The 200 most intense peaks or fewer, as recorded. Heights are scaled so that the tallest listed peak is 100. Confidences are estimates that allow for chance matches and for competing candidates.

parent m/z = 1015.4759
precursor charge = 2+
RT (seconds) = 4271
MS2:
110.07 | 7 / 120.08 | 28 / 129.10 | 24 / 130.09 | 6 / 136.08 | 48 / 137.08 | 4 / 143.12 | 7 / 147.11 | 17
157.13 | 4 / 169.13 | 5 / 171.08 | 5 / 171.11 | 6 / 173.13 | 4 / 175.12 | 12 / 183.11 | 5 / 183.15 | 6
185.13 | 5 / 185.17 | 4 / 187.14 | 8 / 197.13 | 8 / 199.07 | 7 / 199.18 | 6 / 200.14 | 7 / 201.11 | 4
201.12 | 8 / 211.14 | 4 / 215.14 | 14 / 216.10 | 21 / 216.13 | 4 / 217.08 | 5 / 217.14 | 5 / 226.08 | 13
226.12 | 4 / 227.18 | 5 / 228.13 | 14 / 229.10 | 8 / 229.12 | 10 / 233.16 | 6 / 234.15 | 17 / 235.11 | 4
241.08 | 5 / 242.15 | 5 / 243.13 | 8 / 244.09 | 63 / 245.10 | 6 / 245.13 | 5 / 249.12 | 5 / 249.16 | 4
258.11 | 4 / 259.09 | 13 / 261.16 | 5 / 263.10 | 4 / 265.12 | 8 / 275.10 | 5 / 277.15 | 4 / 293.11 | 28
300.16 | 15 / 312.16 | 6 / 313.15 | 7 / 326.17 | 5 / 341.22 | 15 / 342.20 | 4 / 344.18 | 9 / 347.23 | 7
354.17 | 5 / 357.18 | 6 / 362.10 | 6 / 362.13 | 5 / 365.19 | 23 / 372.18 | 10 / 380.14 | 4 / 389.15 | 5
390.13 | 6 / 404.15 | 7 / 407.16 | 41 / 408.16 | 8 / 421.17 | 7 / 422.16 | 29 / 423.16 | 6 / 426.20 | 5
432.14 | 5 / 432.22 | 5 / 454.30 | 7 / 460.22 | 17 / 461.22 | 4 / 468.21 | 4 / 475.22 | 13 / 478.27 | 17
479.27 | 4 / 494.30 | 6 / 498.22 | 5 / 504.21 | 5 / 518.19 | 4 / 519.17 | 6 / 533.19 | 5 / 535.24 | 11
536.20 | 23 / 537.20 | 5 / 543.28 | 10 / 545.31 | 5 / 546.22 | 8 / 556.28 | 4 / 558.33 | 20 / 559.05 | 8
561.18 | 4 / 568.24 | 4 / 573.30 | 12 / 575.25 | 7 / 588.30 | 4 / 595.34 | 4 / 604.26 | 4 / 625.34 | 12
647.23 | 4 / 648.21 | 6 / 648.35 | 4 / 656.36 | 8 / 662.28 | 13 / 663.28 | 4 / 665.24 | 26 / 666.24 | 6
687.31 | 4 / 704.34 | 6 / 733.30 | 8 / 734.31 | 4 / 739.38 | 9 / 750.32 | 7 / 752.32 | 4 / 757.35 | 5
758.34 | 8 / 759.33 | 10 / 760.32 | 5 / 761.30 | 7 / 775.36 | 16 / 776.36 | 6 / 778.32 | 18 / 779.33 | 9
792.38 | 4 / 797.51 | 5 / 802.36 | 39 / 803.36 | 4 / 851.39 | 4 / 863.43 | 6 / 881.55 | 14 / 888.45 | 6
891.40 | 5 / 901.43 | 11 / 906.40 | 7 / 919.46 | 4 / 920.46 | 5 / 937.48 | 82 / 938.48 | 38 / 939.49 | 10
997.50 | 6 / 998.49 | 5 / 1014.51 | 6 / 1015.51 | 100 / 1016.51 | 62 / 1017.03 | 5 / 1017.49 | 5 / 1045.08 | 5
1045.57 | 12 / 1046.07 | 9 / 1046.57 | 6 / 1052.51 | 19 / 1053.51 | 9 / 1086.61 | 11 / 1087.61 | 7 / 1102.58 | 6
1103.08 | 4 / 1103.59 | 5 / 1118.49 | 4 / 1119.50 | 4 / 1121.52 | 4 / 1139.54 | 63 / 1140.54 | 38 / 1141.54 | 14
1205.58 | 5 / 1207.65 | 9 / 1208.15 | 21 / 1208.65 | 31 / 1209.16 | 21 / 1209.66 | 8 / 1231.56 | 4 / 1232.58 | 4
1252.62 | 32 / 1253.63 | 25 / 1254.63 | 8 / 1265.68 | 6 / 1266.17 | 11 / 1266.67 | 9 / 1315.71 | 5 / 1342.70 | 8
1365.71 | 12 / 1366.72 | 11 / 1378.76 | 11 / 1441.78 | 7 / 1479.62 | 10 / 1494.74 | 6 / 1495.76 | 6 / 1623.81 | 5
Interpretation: NEYEELISDPTNFIMSK 0.99
PTMs: none | Molecular formula: C89H136N20O32S | Calculated mass: 2028.9350 Da | Explained intensity: 52% | Cleavages seen: 14 of 16 | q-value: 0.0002 | Neutral mass: 2028.937 Da | Cleavage: one end was not made by the enzyme
Peak assignments: 937.48 is y8 | 1139.54 is y10 | 244.09 is b2 | 136.08 is immonium Y | 407.16 is b3 | 1140.54 is y10 13C | 938.48 is y8 13C | 1252.62 is y11 | 422.16 is internal EYE | 293.11 is internal EY | 120.08 is immonium F | 665.24 is b5 | 1253.63 is y11 13C | 129.10 is y1-H2O | 365.19 is y3 | 536.20 is b4 | 216.10 is a2 | 1052.51 is y9 | 778.32 is b6 | 478.27 is y4 | 147.11 is y1 | 234.15 is y2 | 460.22 is internal PTNF | 1141.54 is y10 13C2 | 215.14 is internal EL-CO | 226.08 is b2-H2O | 259.09 is internal EE | 1365.71 is y12 | 573.30 is internal PTNFI | 625.34 is y5 | 535.24 is internal YEEL | 1366.72 is y12 13C | 939.49 is y8 13C2 | 372.18 is internal EEL | 739.38 is y6 | 1053.51 is y9 13C | 779.33 is b6 13C | 201.12 is internal IS | 265.12 is internal EY-CO | 1254.63 is y11 13C2 | 243.13 is internal EL | 408.16 is b3 13C | 761.30 is b6-NH3 | 313.15 is internal PTN | 404.15 is internal EYE-H2O | 666.24 is b5 13C | 1494.74 is y13 | 423.16 is internal EYE 13C | 704.34 is internal PTNFIM | 1495.76 is y13 13C | 130.09 is y1-NH3 | 233.16 is internal FI-CO | 648.21 is b5-NH3 | 519.17 is b4-NH3 | 199.18 is internal LI-CO | 245.10 is b2 13C | 390.13 is b3-NH3 | 354.17 is internal EEL-H2O | 227.18 is internal LI | 275.10 is internal EY-H2O | 245.13 is internal IM | 241.08 is internal EE-H2O | 389.15 is b3-H2O | 891.40 is b7 | 920.46 is y8-NH3 | 760.32 is b6-H2O | 261.16 is internal FI | 183.11 is internal IS-H2O | 537.20 is b4 13C | 217.14 is internal IM-CO | 647.23 is b5-H2O | 173.13 is internal IS-CO | 919.46 is y8-H2O | 216.13 is y2-H2O | 479.27 is y4 13C | 137.08 is immonium Y 13C | 518.19 is b4-H2O | 461.22 is internal PTNF 13C

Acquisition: The proteins were cleaved with trypsin. Mass spectrometer Orbitrap Exploris 480, fragmentation HCD.